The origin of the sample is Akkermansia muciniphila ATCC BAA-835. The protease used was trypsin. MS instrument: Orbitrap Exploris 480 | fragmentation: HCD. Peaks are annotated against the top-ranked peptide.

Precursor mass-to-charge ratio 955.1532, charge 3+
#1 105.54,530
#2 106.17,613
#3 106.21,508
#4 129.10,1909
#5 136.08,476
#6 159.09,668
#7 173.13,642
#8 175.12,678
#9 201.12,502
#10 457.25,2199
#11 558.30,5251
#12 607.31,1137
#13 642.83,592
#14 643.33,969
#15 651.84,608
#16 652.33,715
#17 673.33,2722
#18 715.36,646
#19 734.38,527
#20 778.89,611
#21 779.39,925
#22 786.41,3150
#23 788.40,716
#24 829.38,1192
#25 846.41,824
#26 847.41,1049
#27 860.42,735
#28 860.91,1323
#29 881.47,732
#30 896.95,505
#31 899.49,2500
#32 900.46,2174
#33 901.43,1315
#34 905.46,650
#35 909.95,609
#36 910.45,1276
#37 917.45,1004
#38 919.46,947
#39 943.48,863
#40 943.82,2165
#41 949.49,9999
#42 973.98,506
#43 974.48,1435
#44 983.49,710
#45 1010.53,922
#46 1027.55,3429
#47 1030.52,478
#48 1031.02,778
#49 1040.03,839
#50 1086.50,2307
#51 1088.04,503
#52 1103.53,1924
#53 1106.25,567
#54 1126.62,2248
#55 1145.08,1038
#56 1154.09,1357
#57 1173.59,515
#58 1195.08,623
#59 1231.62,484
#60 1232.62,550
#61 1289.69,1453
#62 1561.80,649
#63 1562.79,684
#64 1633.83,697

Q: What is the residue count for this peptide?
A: 25 residues long.

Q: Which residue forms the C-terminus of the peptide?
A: R (arginine).

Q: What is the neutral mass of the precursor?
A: 2862.438 Da; that is (m/z − 1.00728) times 3.

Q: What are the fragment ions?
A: 175.12 -> y(1)+ +R; 457.25 -> y(4)+ +PAN; 558.30 -> y(5)+ +T; 673.33 -> y(6)+ +D; 786.41 -> y(7)+ +L; 899.49 -> y(8)+ +L; 1027.55 -> y(9)+ +Q; 1126.62 -> y(10)+ +V; 1289.69 -> y(11)+ +Y; 1561.80 -> y(14)+ +GSQ; 846.41 -> b(7)+; 917.45 -> b(8)+ +A; 1103.53 -> b(9)+ +W; 1231.62 -> b(10)+ +K; 651.84 -> b(11)++ +A; 1010.53 -> y(9)-NH3+; 829.38 -> b(7)-NH3+; 1086.50 -> b(9)-NH3+; 607.31 -> b(10)-H2O++; 642.83 -> b(11)-H2O++; 643.33 -> b(11)-NH3++; 778.89 -> b(14)-H2O++; 860.42 -> b(15)-H2O++; 860.91 -> b(15)-NH3++; 909.95 -> b(16)-H2O++; 973.98 -> b(17)-H2O++; 1030.52 -> b(18)-H2O++; 1031.02 -> b(18)-NH3++; 136.08 -> immonium Y; 159.09 -> immonium W; 652.33 -> b(11)++ isotope; 779.39 -> b(14)-H2O++ isotope; 910.45 -> b(16)-H2O++ isotope; 1232.62 -> b(10)+ isotope; 1562.79 -> y(14)+ isotope

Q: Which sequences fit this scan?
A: {"QPSDRYVAWKAGSQYVQLLDTPANR": "99%"}

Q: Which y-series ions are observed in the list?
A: y1, y4, y5, y6, y7, y8, y9, y10, y11 and y14.

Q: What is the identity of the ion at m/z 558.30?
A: The ion at m/z 558.30 is y(5)+, corresponding to the last 5 residues (TPANR), charge 1+.